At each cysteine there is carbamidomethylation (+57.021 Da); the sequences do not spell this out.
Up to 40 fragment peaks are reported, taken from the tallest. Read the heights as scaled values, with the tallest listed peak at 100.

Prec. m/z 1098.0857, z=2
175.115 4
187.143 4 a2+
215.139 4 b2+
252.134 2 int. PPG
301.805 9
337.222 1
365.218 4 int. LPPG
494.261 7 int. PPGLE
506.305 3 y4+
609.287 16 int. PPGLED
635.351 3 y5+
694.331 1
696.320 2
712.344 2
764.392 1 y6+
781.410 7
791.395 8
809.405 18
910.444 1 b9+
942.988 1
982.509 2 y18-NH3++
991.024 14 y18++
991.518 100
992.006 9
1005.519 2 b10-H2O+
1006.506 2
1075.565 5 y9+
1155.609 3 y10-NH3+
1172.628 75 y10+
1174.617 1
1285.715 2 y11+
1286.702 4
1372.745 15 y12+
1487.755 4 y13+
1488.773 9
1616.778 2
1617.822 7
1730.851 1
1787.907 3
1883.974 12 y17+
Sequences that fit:
- TLPPGLEDSLPPTLEELFAR (confident)
Modifications: none; Elemental formula: C100H159N23O32; Calculated monoisotopic mass: 2194.1522 Da; Error: +2.1 ppm; Explained intensity: 48%; Cleavages seen: 10 of 19; Taxon: Sordaria macrospora; Observed mass: 2194.157 Da; Stretches of unproven order: T1-L2, P4-E7, P12-L14, L17-R20

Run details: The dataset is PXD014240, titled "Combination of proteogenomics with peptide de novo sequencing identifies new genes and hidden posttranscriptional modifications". Sample source (organism): Sordaria macrospora. Recorded for this sample: strain: R19027 (wild type); genotype: wild type; genome: PRJNA391581; material: mycelium; time: 7 days; medium: BMM liquid medium; method: trypsin digestion, pH 8. The proteins were cleaved with trypsin.